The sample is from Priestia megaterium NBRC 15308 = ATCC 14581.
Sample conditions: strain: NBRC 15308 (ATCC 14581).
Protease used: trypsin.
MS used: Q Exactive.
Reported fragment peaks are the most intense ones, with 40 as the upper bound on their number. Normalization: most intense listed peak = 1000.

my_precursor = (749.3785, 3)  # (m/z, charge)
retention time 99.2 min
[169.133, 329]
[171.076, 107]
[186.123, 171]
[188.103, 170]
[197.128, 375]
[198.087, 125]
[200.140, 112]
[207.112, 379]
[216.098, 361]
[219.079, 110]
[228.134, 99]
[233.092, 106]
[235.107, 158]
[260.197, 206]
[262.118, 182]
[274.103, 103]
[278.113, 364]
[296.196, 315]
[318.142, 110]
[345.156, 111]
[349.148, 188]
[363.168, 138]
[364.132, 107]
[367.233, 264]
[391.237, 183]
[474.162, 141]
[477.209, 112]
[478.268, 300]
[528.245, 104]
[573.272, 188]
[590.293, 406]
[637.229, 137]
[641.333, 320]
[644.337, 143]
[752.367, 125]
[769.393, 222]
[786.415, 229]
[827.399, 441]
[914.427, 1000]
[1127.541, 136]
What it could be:
* NTFNLPVVAYNVSGEYSMIK | 99%
Molecular formula: C102H156N24O31S | Theoretical neutral mass: 2245.1089 Da | Precursor mass error: +2.1 ppm | Share of listed intensity explained: 89% | Precursor neutral mass: 2245.114 Da | Residues the ladder does not order: N1-T2, P6-V7, V8-Y10, N11-V12, G14-E15, I19-K20
Peak assignments: y2 at 260.20; y3 at 391.24; y4 at 478.27; y5 at 641.33; y7 at 827.40; y8 at 914.43; y10 at 1127.54; b2 at 216.10; b3 at 363.17; b4 at 477.21; b5 at 590.29; b7 at 786.42; y6-H2O at 752.37; b2-H2O at 198.09; b3-H2O at 345.16; b5-NH3 at 573.27; b7-NH3 at 769.39; a2 at 188.10; PV-CO internal at 169.13; PV internal at 197.13; NL-CO internal at 200.14; AY-CO internal at 207.11; SM internal at 219.08; NL internal at 228.13; AY internal at 235.11; FN internal at 262.12; SGE internal at 274.10; YN internal at 278.11; PVV internal at 296.20; AYN internal at 349.15; PVVA internal at 367.23; PVVAYN internal at 644.34